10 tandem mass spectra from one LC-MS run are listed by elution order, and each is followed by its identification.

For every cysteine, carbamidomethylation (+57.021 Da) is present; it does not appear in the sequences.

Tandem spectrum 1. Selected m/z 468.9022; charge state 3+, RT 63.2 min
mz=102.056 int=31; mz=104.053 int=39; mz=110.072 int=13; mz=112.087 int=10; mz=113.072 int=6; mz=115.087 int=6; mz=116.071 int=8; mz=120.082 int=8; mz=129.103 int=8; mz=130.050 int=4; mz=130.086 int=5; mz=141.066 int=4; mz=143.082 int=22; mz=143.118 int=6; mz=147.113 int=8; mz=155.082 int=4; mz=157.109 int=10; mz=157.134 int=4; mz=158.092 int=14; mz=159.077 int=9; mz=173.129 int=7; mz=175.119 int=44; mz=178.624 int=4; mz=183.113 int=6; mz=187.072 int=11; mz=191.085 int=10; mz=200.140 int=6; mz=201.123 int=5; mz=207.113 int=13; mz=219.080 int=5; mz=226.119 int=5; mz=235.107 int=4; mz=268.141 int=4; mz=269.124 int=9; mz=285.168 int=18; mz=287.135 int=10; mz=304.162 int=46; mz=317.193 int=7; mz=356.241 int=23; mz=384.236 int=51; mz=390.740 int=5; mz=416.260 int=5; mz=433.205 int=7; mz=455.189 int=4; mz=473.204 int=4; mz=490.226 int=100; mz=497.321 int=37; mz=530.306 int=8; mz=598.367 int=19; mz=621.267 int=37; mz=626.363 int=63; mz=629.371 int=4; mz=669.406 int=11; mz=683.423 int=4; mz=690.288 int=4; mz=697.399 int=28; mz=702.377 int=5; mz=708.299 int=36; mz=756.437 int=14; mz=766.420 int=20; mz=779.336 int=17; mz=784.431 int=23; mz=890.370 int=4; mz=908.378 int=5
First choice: RQVLEASMGEER
Estimated probability: 99%
Peaks accounted for: 490.226 (y4); 626.363 (b5); 384.236 (b3); 304.162 (y2); 175.119 (y1); 104.053 (imm M); 621.267 (y5); 497.321 (b4); 708.299 (y6); 102.056 (imm E); 697.399 (b6); 784.431 (b7); 356.241 (a3); 766.420 (b7-H2O); 598.367 (a5); 285.168 (b2); 779.336 (y7); 756.437 (a7); 158.092 (y1-NH3); 187.072 (int GE); 669.406 (a6); 157.109 (y1-H2O); 191.085 (int SM-CO); 287.135 (y2-NH3); 112.087 (imm R-NH3); 159.077 (int AS); 433.205 (y3); 908.378 (y8); 219.080 (int SM); 473.204 (y4-NH3); 268.141 (b2-NH3); 890.370 (y8-H2O); 690.288 (y6-H2O); 141.066 (int AS-H2O)

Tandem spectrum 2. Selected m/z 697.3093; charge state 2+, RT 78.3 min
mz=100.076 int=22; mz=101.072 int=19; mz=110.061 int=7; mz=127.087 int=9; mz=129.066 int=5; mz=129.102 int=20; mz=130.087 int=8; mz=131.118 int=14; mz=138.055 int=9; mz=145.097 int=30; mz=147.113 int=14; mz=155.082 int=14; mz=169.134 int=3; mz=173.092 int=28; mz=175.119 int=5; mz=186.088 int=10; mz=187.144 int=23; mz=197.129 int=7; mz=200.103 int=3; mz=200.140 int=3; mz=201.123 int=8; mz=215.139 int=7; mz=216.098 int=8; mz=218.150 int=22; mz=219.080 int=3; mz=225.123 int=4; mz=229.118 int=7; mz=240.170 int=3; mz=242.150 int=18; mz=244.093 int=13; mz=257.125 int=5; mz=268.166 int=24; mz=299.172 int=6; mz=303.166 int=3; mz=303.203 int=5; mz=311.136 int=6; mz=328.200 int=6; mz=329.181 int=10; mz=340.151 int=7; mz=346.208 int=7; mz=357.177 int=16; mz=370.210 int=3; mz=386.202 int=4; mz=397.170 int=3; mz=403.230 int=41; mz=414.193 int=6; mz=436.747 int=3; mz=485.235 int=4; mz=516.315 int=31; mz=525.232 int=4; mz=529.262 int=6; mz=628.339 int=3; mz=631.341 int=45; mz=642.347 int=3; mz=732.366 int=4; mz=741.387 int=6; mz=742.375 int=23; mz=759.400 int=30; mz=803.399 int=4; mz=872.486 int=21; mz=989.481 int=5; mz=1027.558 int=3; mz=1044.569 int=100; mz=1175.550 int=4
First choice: AM(ox)GEWAASQGVDR
Estimated probability: 90%
Peaks accounted for: 101.072 (imm Q); 155.082 (b2-CH4SO); 175.119 (y1); 989.481 (y9); 732.366 (y7); 803.399 (y8); 1175.550 (y11); 219.080 (b2)

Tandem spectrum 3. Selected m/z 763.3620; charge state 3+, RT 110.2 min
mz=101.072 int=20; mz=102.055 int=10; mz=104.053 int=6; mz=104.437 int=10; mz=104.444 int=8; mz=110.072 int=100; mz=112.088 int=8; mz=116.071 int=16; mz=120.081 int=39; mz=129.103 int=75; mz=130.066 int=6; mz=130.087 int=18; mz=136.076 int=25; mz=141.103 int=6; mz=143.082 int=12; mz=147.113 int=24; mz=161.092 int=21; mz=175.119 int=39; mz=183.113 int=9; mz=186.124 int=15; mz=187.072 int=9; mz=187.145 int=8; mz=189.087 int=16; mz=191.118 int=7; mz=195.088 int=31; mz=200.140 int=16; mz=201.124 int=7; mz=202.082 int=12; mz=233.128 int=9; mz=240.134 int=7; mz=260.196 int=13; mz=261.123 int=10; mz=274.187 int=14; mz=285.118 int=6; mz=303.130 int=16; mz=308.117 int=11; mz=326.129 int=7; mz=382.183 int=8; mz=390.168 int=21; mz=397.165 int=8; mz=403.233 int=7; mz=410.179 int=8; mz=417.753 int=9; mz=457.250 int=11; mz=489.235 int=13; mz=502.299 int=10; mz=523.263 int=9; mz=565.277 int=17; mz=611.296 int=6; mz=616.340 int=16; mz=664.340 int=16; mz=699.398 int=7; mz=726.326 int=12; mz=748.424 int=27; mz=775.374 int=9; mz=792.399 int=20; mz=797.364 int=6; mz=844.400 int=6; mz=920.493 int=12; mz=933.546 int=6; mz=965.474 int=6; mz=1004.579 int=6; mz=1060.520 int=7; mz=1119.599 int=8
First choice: HGMATLDAQDEAQKQVGFADR
Estimated probability: 99%
Peaks accounted for: 110.072 (imm H); 175.119 (y1); 120.081 (imm F); 195.088 (b2); 792.399 (y7); 101.072 (imm Q); 565.277 (y5); 664.340 (y6); 726.326 (b7); 920.493 (y8); 308.117 (b3-H2O); 102.055 (imm E); 775.374 (y7-NH3); 1119.599 (y10); 112.088 (imm R-NH3); 397.165 (b4); 326.129 (b3); 104.053 (imm M); 611.296 (b6); 797.364 (b8)

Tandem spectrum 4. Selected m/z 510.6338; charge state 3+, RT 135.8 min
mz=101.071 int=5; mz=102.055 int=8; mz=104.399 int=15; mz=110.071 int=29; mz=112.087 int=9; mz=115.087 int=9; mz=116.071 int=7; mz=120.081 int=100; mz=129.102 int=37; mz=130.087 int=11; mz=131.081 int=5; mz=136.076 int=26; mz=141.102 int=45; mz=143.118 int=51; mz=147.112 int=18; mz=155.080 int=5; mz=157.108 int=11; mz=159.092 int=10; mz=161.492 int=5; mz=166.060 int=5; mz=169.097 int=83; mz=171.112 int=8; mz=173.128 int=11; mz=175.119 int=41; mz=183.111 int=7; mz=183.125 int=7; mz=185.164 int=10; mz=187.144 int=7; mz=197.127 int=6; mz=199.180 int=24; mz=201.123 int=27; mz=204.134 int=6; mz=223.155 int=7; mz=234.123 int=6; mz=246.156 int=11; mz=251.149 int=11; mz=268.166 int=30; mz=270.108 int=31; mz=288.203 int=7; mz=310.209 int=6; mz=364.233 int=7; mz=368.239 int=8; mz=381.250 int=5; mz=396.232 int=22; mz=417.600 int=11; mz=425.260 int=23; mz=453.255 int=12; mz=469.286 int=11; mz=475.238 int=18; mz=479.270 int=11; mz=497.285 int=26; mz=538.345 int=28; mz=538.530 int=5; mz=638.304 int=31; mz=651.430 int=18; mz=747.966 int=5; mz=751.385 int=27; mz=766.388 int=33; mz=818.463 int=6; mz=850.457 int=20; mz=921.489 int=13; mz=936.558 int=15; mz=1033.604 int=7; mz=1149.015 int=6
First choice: RAPATPGDLLLHIR
Estimated probability: 99%
Peaks accounted for: 175.119 (y1); 766.388 (b8); 270.108 (int PGD); 110.071 (imm H); 538.345 (y4); 497.285 (b5); 425.260 (y3); 396.232 (b4); 651.430 (y5); 936.558 (y8); 479.270 (b5-H2O); 157.108 (y1-H2O); 469.286 (a5); 112.087 (imm R-NH3); 368.239 (a4); 1033.604 (y9); 288.203 (y2); 364.233 (int LLH)

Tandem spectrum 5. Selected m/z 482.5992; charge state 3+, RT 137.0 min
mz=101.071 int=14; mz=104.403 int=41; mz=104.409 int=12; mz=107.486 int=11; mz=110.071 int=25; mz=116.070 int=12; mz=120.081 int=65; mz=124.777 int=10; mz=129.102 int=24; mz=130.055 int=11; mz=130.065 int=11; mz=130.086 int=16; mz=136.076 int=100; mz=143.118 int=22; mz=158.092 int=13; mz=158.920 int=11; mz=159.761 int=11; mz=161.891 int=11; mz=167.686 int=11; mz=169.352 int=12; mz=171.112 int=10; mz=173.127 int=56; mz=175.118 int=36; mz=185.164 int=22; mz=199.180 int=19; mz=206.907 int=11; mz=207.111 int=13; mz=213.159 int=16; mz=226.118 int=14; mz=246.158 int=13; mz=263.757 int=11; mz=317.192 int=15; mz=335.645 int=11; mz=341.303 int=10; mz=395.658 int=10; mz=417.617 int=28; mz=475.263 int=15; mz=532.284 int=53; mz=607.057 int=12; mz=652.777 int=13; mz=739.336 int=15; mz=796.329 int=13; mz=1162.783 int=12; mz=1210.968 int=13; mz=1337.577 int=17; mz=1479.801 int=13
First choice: IVVQGFGNVGGTAAR
Estimated probability: 90%
Peaks accounted for: 120.081 (imm F); 532.284 (y6); 175.118 (y1); 185.164 (a2); 213.159 (b2); 475.263 (y5); 317.192 (y3); 101.071 (imm Q); 246.158 (y2); 158.092 (y1-NH3)

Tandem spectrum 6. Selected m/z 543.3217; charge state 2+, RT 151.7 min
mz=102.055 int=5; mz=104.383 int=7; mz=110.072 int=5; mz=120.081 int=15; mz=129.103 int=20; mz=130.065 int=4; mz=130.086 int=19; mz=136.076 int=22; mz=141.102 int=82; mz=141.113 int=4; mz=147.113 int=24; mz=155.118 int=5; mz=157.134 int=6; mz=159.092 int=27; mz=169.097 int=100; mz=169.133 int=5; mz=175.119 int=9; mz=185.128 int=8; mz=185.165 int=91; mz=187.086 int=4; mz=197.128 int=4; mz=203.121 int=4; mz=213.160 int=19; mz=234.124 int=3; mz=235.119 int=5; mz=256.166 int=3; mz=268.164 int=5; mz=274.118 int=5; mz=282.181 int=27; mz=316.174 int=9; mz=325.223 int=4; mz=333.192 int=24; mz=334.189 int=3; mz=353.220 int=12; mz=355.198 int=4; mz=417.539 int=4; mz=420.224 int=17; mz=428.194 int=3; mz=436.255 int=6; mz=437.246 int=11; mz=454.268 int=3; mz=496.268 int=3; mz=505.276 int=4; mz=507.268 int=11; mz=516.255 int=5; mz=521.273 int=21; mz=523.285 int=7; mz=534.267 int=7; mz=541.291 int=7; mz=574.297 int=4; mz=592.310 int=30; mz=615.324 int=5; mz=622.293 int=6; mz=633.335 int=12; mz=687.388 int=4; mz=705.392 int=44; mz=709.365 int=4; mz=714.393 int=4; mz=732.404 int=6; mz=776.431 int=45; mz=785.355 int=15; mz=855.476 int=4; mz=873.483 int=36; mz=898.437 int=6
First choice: LVPALATSWK
Estimated probability: 99%
Peaks accounted for: 169.097 (int PA); 185.165 (a2); 141.102 (int PA-CO); 776.431 (y7); 705.392 (y6); 873.483 (y8); 592.310 (y5); 159.092 (imm W); 282.181 (int PAL); 333.192 (y2); 147.113 (y1); 521.273 (y4); 129.103 (y1-H2O); 213.160 (b2); 130.086 (y1-NH3); 420.224 (y3); 353.220 (int PALA); 437.246 (y8²⁺); 185.128 (int AL); 157.134 (int AL-CO); 268.164 (int VPA); 274.118 (int SW); 169.133 (int VP-CO); 855.476 (y8-H2O); 574.297 (y5-H2O); 197.128 (int VP); 687.388 (y6-H2O); 256.166 (int ALA); 454.268 (int PALAT)
Apparently also in the isolation window: HPVAEVVIYDNFAR, 3+, precursor 543.95. Ions: 175.119 (y1); 235.119 (b2); 334.189 (b3); 507.268 (y4); 534.267 (b5); 622.293 (y5); 633.335 (b6); 732.404 (b7); 785.355 (y6); 898.437 (y7)

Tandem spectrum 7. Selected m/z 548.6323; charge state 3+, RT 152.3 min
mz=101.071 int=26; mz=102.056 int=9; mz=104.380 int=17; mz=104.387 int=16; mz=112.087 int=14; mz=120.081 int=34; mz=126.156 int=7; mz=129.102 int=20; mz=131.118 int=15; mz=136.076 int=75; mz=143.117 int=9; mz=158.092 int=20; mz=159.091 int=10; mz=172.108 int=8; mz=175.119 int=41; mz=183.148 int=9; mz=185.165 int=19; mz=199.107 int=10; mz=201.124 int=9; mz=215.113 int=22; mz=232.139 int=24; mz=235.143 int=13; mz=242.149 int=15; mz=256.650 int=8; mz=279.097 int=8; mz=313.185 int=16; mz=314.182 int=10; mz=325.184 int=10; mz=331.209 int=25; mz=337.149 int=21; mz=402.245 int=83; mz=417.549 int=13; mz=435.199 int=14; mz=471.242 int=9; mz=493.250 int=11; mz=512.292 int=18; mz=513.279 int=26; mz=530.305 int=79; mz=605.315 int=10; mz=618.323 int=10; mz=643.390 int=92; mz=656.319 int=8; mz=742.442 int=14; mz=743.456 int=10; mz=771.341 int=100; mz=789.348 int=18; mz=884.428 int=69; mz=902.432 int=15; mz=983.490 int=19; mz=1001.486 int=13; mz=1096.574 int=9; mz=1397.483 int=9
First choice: EPQRYDLVLQAVGR
Estimated probability: 99%
Peaks accounted for: 771.341 (b6-H2O); 643.390 (y6); 402.245 (y4); 530.305 (y5); 136.076 (imm Y); 884.428 (b7-H2O); 175.119 (y1); 101.071 (imm Q); 513.279 (y5-NH3); 331.209 (y3); 232.139 (y2); 215.113 (y2-NH3); 337.149 (b3-H2O); 158.092 (y1-NH3); 983.490 (b8-H2O); 789.348 (b6); 313.185 (int LQA); 242.149 (int LQ); 902.432 (b7); 435.199 (int RYD); 112.087 (imm R-NH3); 1001.486 (b8); 493.250 (b4-H2O); 199.107 (a2); 314.182 (y3-NH3); 1096.574 (b9-H2O); 102.056 (a1); 656.319 (b5-H2O); 279.097 (int YD)

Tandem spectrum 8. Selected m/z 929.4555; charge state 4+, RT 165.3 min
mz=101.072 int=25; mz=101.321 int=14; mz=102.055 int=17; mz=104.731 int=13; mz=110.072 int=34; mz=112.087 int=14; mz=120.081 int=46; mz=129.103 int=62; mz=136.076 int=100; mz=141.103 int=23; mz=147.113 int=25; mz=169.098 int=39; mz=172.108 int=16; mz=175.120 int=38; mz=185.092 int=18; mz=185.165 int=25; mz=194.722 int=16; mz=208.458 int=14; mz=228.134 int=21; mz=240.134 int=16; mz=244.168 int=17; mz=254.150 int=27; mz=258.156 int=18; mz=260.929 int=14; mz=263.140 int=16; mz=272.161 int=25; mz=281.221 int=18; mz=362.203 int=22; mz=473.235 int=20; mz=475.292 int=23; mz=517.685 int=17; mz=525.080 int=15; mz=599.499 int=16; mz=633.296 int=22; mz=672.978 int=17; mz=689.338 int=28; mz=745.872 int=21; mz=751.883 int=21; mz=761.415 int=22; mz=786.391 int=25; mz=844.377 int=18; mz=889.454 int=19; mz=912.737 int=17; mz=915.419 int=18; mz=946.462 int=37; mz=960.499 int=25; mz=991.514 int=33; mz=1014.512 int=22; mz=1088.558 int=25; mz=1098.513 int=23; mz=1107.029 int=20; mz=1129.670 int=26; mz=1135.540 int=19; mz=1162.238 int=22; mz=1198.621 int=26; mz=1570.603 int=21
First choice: EDVRQEQHIELIASENYASPAVM(ox)QAQGTQLTNK
Estimated probability: 90%
Peaks accounted for: 136.076 (imm Y); 129.103 (y1-H2O); 946.462 (b16²⁺); 110.072 (imm H); 689.338 (b11²⁺); 254.150 (int IAS-H2O); 101.072 (imm Q); 786.391 (y15-H2O²⁺); 960.499 (y9); 272.161 (int IAS); 1088.558 (y10); 147.113 (y1); 1098.513 (b19-NH3²⁺); 475.292 (y4); 761.415 (y7); 362.203 (y3); 745.872 (b12²⁺); 751.883 (y14²⁺); 1107.029 (b19²⁺); 889.454 (b15²⁺); 1135.540 (b9); 102.055 (a1); 112.087 (imm R-NH3)

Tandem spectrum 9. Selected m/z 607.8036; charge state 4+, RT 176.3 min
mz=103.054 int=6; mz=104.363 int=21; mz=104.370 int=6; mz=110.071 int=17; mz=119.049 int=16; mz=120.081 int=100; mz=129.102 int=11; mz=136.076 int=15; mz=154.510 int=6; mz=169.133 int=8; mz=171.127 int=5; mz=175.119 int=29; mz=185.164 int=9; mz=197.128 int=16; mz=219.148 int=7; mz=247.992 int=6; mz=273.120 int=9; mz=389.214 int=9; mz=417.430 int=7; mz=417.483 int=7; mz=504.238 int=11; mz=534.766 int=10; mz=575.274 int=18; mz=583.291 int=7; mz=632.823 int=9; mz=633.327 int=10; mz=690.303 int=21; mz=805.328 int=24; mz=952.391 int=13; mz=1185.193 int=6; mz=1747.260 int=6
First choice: RVTMELGGHSPVLVFDDADVDR
Estimated probability: 90%
Peaks accounted for: 120.081 (b2-NH3²⁺); 175.119 (y1); 805.328 (y7); 690.303 (y6); 575.274 (y5); 110.071 (imm H); 197.128 (int PV); 952.391 (y8); 504.238 (y4); 534.766 (b10²⁺); 633.327 (b12²⁺ iso1); 632.823 (b12²⁺); 389.214 (y3); 273.120 (y2-NH3); 169.133 (int PV-CO); 583.291 (b11²⁺)

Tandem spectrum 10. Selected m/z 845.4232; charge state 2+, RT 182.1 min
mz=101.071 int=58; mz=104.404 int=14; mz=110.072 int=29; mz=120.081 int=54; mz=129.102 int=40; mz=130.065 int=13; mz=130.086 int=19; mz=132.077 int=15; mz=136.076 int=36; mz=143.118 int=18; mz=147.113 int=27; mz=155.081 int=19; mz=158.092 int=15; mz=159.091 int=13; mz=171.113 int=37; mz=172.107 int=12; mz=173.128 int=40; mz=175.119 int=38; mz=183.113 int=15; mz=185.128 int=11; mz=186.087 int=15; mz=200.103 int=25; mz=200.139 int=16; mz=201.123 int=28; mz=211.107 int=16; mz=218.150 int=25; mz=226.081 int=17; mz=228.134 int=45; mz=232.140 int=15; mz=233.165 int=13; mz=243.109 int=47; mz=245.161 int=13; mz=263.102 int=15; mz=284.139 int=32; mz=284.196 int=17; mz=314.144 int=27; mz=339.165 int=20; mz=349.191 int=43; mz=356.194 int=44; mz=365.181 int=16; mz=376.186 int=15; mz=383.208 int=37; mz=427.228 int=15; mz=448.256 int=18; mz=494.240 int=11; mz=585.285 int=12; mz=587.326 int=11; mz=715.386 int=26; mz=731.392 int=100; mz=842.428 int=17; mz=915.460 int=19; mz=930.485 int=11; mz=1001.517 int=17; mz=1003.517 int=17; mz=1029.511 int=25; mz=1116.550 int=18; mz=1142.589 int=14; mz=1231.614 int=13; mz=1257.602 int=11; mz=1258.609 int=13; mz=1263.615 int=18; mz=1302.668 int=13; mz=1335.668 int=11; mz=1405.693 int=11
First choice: INQAFDAAQPWVMAK
Estimated probability: 99%
Peaks accounted for: 731.392 (y6); 101.071 (imm Q); 120.081 (imm F); 228.134 (b2); 356.194 (b3); 349.191 (y3); 129.102 (y1-H2O); 383.208 (int PWV); 201.123 (y2-NH3); 314.144 (int NQA); 147.113 (y1); 218.150 (y2); 339.165 (b3-NH3); 130.086 (y1-NH3); 1116.550 (y10); 1263.615 (y11); 448.256 (y4); 1001.517 (y9); 842.428 (y7-NH3); 211.107 (b2-NH3); 200.139 (a2); 427.228 (b4); 159.091 (imm W); 585.285 (int PWVMA); 930.485 (y8)

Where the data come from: The sample under study is from Bordetella bronchiseptica. The sample: material: cells; medium: Stainer-Scholte medium. Digested with trypsin. The mass spectrometer was Q Exactive.